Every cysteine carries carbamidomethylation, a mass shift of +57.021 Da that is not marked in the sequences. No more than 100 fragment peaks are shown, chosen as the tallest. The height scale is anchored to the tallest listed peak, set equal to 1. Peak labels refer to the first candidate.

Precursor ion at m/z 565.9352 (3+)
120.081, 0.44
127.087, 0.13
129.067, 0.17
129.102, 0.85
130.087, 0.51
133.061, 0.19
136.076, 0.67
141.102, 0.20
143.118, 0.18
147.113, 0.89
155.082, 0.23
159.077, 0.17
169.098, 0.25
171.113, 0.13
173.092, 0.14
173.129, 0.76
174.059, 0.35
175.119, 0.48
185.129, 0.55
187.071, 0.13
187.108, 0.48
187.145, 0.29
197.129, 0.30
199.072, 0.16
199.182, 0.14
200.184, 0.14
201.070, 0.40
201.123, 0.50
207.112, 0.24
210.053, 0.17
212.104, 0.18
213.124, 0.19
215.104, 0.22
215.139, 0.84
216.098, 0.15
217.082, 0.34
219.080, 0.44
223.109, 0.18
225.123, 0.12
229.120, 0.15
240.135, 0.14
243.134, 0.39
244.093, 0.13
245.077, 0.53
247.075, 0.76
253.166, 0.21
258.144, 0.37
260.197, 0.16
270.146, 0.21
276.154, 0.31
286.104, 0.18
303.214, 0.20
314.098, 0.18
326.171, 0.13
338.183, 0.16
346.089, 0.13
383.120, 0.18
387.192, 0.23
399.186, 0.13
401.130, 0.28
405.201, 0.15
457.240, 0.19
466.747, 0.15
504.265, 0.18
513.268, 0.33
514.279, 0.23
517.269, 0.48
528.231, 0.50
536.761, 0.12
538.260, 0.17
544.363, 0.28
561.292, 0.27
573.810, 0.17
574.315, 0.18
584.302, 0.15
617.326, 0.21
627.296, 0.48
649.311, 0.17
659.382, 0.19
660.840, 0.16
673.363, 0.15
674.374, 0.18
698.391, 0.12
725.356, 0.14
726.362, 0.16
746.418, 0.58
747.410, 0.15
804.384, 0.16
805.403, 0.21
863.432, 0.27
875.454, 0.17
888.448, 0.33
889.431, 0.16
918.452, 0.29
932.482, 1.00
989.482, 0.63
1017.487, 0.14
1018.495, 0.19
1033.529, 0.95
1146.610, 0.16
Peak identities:
y1 +K: 147.113
y2 +R: 303.214
y4 +QI: 544.363
y5 +D: 659.382
y6 +S: 746.418
y7 +E: 875.454
y8 +G: 932.482
y8++: 466.747
y9 +T: 1033.529
y9++: 517.269
y10 +L: 1146.610
y10++: 573.810
y11++ +S: 617.326
y12++ +S: 660.840
y13++ +E: 725.356
b2 +MD: 247.075
y1-H2O: 129.102
y1-NH3: 130.087
a2: 219.080
y10++ 13C: 574.315
Proposed peptide: MDESSLTGESDQIRK, near certain
PTMs: none | Formula: C67H114N20O29S | Theoretical neutral mass: 1694.7781 Da | Error: +3.3 ppm | Matched intensity: 29% | Bond coverage: 12 of 14 | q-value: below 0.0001 | Protein match: Calcium-transporting ATPase (mca-3, O76832) | Observed mass: 1694.784 Da

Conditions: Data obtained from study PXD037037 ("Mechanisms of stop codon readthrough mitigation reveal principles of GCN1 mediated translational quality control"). The study's record names Caenorhabditis elegans and Homo sapiens. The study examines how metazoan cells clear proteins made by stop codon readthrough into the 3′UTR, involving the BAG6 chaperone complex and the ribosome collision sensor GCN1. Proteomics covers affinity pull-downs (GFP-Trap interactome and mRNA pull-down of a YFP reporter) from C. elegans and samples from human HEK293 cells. Protease for the digest: trypsin. Spectra from Q Exactive HF, fragmentation method HCD.